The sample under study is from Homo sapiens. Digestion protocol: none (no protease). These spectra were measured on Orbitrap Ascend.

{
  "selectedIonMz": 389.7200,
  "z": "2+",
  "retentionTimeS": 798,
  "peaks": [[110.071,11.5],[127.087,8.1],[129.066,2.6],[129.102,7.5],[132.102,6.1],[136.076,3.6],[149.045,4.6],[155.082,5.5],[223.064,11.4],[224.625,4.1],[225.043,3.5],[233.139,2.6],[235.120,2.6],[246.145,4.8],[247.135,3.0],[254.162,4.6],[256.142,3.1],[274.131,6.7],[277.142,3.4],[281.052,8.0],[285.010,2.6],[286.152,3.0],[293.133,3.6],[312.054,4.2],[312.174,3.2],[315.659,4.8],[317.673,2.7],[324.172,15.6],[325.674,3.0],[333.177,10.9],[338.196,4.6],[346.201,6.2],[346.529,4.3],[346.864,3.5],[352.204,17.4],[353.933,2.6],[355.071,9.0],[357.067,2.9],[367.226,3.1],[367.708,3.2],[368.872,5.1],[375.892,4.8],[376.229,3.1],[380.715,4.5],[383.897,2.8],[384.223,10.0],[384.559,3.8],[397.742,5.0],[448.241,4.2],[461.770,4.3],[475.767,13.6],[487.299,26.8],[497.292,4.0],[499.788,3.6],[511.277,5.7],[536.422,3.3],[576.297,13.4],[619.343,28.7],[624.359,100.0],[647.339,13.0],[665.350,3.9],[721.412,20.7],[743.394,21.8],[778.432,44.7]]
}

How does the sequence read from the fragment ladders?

Precursor: m/z 389.7200; charge: 2+; neutral mass: 777.425 Da.

Stepping through the y ions from the C-terminus, beginning from water plus a proton (19.018):
y1 132.102: +113.084 = L/I
y? 487.299: +355.197 = a stretch of undetermined residues
y? 624.359: +137.060 = H
y? 721.412: +97.053 = P
Subtracting the last y ion from MH+: 57.02 = G

b fragments, read from the N-terminus, starting with one proton (1.007):
b2 155.082: +154.075 = tentatively G + P, order unknown
b4 448.241: +293.159 = tentatively H + R, order unknown
b? 576.297: +128.056 = tentatively Q, or A + G, order unknown
b? 647.339: +71.042 = A
MH+ minus water minus the last b ion: 113.08 = L/I

Between the cleavages of b 448.241 and y 487.299, by the precursor mass: 156.10 = R

Sequence with mass gaps: GPHR<gap 128.056>AL. Read L as L or I.

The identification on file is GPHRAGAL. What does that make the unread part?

128.056: AG, 128.059 by calculation
Whole peptide: calculated 777.425 Da, measured 777.425.

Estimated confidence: 0.99
Ions assigned: imm H (110.07), a(2) (127.09), int(AG) (129.07), y(1) (132.10), b(2) (155.08), b(4)++ (224.63), int(PH) (235.12), b(3)-H2O (274.13), b(7)-NH3++ (315.66), b(7)++ (324.17), precursor-H2O++ (380.72), b(4) (448.24), y(5) (487.30), b(6) (576.30), a(7) (619.34), y(6) (624.36), b(7) (647.34), y(7) (721.41), precursor (778.43)